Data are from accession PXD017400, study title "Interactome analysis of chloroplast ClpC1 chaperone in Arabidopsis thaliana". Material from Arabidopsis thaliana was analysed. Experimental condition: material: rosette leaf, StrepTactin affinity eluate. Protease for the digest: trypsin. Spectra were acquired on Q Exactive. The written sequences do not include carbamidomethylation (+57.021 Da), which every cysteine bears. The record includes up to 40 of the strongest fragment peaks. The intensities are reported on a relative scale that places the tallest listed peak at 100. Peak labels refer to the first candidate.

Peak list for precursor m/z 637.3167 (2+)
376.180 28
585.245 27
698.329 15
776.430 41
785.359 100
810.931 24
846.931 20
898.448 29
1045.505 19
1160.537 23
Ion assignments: b3 at 376.180, y4 at 585.245, y5 at 698.329, b7 at 776.430, y6 at 785.359, y7 at 898.448, y8 at 1045.505, y9 at 1160.537
Ranking:
* IDFLSLSYCR (99%)
Mods: only the fixed ones; Formula: C57H88N14O17S; Precursor mass error: +1.2 ppm; Explained intensity: 87%; Precursor neutral mass: 1272.619 Da